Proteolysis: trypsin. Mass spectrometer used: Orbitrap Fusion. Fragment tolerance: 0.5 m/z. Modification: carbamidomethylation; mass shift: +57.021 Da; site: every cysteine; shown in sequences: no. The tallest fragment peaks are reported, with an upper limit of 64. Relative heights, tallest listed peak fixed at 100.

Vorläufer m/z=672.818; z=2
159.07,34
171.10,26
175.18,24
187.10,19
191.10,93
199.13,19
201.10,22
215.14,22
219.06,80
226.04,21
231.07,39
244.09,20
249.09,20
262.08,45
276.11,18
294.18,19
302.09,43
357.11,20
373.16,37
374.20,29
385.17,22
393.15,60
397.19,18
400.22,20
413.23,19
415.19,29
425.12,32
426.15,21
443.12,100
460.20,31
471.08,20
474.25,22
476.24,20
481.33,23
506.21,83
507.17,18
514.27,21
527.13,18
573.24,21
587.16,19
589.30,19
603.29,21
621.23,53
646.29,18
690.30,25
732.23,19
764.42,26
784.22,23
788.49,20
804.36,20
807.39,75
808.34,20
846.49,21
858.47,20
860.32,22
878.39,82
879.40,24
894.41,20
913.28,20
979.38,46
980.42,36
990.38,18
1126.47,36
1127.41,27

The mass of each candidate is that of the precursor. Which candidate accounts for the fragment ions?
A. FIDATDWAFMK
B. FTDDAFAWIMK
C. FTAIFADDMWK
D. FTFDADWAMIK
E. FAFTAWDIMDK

FAFTAWDIMDK, candidate E.

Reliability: confident
Fragment ions: 191.10 [a2+]; 506.21 [y4+]; 878.39 [y7+]; 219.06 [b2+]; 807.39 [y6+]; 393.15 [y3+]; 621.23 [y5+]; 979.38 [y8+]; 262.08 [y2+]; 1126.47 [y9+]; 980.42 [y8+ isotope]; 159.07 [imm(W)]; 1127.41 [y9+ isotope]; 879.40 [y7+ isotope]; 860.32 [y7-H2O+]; 201.10 [b2-H2O+]; 808.34 [y6+ isotope]; 244.09 [y2-H2O+]; 507.17 [y4+ isotope]